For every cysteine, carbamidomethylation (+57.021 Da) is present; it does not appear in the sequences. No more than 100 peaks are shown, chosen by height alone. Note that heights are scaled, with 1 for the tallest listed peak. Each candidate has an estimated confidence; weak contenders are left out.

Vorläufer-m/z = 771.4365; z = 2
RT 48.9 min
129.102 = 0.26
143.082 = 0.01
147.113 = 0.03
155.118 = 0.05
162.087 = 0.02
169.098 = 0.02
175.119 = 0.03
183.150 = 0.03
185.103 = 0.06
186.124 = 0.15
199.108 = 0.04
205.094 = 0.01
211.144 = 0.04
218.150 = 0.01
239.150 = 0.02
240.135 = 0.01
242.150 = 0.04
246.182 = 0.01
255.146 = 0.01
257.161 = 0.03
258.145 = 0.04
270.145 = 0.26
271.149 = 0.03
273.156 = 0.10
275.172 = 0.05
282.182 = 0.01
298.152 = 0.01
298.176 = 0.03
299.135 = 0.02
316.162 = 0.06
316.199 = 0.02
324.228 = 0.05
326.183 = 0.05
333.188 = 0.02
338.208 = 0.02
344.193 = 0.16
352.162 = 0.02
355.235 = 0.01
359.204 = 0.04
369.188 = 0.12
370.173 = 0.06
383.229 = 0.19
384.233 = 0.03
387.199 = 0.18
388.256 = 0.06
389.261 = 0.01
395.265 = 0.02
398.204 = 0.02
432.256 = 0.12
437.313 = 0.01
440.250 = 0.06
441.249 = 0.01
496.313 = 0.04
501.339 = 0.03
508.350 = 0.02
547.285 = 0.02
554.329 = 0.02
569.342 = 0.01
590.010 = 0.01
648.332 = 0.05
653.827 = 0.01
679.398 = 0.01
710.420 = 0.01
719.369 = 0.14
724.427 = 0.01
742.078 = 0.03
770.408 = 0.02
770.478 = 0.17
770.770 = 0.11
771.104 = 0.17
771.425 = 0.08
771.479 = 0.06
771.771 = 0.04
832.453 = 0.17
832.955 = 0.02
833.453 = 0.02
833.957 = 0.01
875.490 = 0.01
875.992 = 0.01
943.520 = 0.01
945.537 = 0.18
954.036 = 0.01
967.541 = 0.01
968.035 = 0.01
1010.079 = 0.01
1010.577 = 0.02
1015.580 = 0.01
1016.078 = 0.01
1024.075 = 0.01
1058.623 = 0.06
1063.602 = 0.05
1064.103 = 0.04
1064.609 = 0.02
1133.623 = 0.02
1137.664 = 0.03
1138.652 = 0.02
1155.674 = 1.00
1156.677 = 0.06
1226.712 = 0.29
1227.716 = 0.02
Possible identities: {"[+43.0058]-SGKAPILIATDVASR": "99%"}
Formula: C66H116N20O22 | Theoretical neutral mass: 1540.8573 Da | Precursor error: +0.7 ppm | Intensity explained: 53% | Bonds covered: 11 of 14 | Observed mass: 1540.858 Da | Residues the ladder does not order: S1-K3, A13-S14
Annotated peaks:
1155.674	y11+
1226.712	y12+
387.199	b4+
945.537	y9+
832.453	y8+
186.124	int GK
719.369	y7+
369.188	b4-H2O+
432.256	y4+
1058.623	y10+
316.162	b3+
370.173	b4-NH3+
1156.677	y11+ M+1
324.228	int PIL
648.332	y6+
211.144	int PI
258.145	int VAS
359.204	a4+
257.161	int GKA
183.150	int PI-CO
1137.664	y11-H2O+
175.119	y1+
395.265	int APIL
833.453	y8+ M+1
333.188	y3+
299.135	b3-NH3+
169.098	int AP
1138.652	y11-NH3+
1227.716	y12+ M+1
547.285	y5+
508.350	int PILIA
240.135	int VAS-H2O
298.152	b3-H2O+
710.420	b7+
437.313	int PILI
282.182	int API

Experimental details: The origin of the sample is Homo sapiens. Experimental condition: clinical group: histologically normal; time: adult; material: natural killer cells; extract: basic reversed-phase peptide fractionation; method: basic reversed-phase fractionation, LTQ Orbitrap Elite; fraction: 07. The sample was digested using trypsin. The fragments were produced by HCD.